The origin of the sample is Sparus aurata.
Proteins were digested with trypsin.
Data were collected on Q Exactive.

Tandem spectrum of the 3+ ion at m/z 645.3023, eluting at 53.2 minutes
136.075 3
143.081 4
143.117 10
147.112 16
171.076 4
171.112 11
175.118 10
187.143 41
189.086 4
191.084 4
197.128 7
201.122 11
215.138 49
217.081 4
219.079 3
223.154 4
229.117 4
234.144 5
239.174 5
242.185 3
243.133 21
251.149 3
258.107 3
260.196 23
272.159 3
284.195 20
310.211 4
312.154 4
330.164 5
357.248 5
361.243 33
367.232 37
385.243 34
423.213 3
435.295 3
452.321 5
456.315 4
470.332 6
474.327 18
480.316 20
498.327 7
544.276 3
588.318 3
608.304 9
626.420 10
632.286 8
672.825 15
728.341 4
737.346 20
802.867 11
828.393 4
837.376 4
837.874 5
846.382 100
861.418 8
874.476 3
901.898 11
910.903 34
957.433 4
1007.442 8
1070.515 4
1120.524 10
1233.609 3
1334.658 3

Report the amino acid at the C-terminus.
R = arginine.

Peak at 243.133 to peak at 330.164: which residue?
Here the gap is 87.031, a match for serine (S) with its residue mass of 87.032.

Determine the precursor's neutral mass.
1932.885 Da, i.e. (m/z − 1.00728) × 3.

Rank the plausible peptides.
IESMEEQLEQERQER, very strong, 99%

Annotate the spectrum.
y_1 175.118 | internal ES-CO 189.086 | internal SM-CO 191.084 | a_2 215.138 | internal ES 217.081 | internal SM 219.079 | b_2 243.133 | internal EQ 258.107 | b_3-H2O 312.154 | b_3 330.164 | y_6++ 423.213 | y_8++ 544.276 | y_4 588.318 | y_9++ 608.304 | y_10++ 672.825 | y_11-H2O++ 728.341 | y_11++ 737.346 | y_12++ 802.867 | y_6-NH3 828.393 | y_13-H2O++ 837.376 | y_13-NH3++ 837.874 | y_13++ 846.382 | y_14-H2O++ 901.898 | y_14++ 910.903 | y_7-NH3 957.433 | y_8-NH3 1070.515

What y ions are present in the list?
y1, y4, y6, y8, y9, y10, y11, y12, y13 and y14.